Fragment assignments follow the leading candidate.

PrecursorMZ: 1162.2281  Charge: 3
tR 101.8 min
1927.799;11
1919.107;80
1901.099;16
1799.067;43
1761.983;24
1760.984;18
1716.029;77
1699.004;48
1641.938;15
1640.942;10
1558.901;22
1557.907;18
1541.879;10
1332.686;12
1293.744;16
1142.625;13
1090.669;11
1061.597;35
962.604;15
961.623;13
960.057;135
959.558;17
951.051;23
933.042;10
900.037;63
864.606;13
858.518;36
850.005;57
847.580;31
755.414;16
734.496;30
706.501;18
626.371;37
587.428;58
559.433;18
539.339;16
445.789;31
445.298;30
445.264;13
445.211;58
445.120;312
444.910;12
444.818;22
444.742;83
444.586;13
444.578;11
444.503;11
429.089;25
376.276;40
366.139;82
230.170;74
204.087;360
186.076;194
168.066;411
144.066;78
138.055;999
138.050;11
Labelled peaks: y1 376.276, y2 539.339, y3 626.371, y4 755.414, b1 587.428, b2 734.496, b3 847.580, b4 961.623, b5 1090.669, a1 559.433, a2 706.501, oxonium HexNAc fragment 138.055, oxonium HexNAc fragment 144.066, oxonium HexNAc-2H2O 168.066, oxonium HexNAc-H2O 186.076, oxonium HexNAc 204.087, oxonium HexHexNAc 366.139, Y0^2+ 858.518, Y1^2+ 960.057, Y2^2+ 1061.597, Y3^2+ 1142.625, Y0 1716.029, Y1 1919.107, cleaved tag 230.170
Likeliest peptide: [+229.1629]-K[+229.1629]FLNESYK[+229.1629] plus an N-glycan near 1769 Da; its composition is open - 90%
Precursor neutral mass: 3483.662 Da

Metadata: The sample was prepared from Homo sapiens. Sample details: material: seminal plasma. Protein digestion was performed with trypsin. Acquired on LTQ Orbitrap Velos with HCD.